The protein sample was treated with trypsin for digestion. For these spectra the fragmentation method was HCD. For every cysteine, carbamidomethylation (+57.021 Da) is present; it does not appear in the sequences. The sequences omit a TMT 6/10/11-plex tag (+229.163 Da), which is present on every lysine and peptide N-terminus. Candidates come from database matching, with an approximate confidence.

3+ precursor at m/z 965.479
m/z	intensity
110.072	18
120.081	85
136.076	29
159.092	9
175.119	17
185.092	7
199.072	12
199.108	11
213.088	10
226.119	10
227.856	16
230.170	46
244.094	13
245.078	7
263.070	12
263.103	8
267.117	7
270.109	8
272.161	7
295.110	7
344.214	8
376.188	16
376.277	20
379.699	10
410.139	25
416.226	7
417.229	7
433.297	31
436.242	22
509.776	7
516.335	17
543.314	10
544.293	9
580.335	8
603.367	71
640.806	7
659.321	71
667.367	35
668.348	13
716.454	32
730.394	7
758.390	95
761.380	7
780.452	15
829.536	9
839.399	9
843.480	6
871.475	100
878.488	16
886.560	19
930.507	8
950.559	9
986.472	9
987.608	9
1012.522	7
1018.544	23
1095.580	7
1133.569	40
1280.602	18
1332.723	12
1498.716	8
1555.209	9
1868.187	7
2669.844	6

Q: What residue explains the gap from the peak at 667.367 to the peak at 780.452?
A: With a residue mass of 113.084, leucine or isoleucine (L/I) matches the gap of 113.085.

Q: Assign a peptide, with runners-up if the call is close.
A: NAEDVLFDM[Oxidation]FASEETGLISM[Oxidation]GK
Estimated probability: 99%
Alternatives: nothing close

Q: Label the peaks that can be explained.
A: immonium F (120.08); cleaved tag (230.17); int ED (245.08); int DM[Oxidation] (263.07); int FD (263.10); int M[Oxidation]F-CO (267.12); int TGL (272.16); int M[Oxidation]F (295.11); b1 (344.21); int LFD (376.19); y1 (376.28); int FDM[Oxidation] (410.14); y2 (433.30); y3-CH4SO (516.34); b3 (544.29); y3 (580.34); y4-CH4SO (603.37); b4 (659.32); y4 (667.37); y5-CH4SO (716.45); a5 (730.39); b5 (758.39); y5 (780.45); y6-CH4SO (829.54); a6 (843.48); b6 (871.48); y7-CH4SO (886.56); y7 (950.56); y8-CH4SO (987.61); b7 (1018.54); b8 (1133.57); b9 (1280.60); y11-CH4SO (1332.72); b11 (1498.72)